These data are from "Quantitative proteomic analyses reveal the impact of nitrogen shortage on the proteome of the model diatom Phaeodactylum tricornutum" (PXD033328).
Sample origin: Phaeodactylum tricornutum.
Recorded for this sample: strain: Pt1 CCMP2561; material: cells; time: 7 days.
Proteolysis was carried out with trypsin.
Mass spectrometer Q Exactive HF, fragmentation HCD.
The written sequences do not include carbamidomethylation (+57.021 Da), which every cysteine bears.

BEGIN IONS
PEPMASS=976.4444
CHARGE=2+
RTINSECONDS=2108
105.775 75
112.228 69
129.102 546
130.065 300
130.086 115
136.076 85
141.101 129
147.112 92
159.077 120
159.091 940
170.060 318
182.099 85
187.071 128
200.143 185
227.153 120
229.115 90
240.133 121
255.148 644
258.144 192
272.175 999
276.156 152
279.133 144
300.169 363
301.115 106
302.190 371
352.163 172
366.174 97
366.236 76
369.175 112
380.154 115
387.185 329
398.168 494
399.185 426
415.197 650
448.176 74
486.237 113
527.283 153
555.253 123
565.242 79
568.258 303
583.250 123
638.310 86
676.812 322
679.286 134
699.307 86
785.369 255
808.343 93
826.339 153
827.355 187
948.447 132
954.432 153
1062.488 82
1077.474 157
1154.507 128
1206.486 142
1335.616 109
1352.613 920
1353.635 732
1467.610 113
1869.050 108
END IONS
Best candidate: WLDANPTAEKEEYEEK
Conf.: 90%
Explained intensity: 60%
Backbone bonds with an ion: 10 of 15
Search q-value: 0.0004
Taxon: Phaeodactylum tricornutum
Order taken from the database: W1-L2, P6-T7, A8-E9, Y13-E14
Matched peaks: 147.11 -> y1, 276.16 -> y2, 568.26 -> y4, 826.34 -> y6, 954.43 -> y7, 1154.51 -> y9, 1352.61 -> y11, 676.81 -> y11²⁺, 300.17 -> b2, 415.20 -> b3, 486.24 -> b4, 129.10 -> y1-H2O, 130.09 -> y1-NH3, 258.14 -> y2-H2O, 387.19 -> y3-H2O, 679.29 -> y5-H2O, 808.34 -> y6-H2O, 583.25 -> b5-NH3, 272.18 -> a2, 159.08 -> DA-CO internal, 187.07 -> DA internal, 229.12 -> LD internal, 301.12 -> DAN internal, 398.17 -> DANP internal, 399.19 -> PTAE internal, 527.28 -> PTAEK internal, 136.08 -> imm. Y, 159.09 -> imm. W